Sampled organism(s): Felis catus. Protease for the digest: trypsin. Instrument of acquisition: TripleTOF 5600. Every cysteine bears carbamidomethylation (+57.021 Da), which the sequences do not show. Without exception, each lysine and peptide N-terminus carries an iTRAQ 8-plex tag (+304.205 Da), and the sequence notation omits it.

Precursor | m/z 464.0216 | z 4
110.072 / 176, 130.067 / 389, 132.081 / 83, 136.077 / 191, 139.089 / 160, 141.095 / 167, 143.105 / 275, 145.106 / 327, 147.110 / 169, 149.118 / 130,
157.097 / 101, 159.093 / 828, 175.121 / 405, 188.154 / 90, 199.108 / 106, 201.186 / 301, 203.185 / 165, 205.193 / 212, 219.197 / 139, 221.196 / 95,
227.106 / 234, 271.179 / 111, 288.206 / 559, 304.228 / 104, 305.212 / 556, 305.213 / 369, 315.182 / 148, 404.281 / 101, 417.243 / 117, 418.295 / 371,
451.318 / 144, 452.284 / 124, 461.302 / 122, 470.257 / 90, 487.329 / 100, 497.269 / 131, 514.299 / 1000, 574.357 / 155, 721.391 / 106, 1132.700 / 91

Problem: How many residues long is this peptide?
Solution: Number of residues: 10.

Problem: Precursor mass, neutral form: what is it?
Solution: The expression (m/z − 1.00728) × 4 evaluates to 1852.057 Da.

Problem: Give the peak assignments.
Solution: 159.093 -> imm. W | 175.121 -> y1+ | 271.179 -> y2-NH3+ | 288.206 -> y2+ | 305.213 -> cleaved tag | 417.243 -> y3+ | 418.295 -> b1+ | 497.269 -> y4-NH3+ | 514.299 -> y4+ | 574.357 -> b3-H2O+ | 721.391 -> b4+ | 1132.700 -> y6+

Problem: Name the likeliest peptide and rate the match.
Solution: LSSEWKPEIR, 0.99

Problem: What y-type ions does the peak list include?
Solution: y1, y2, y3, y4 and y6.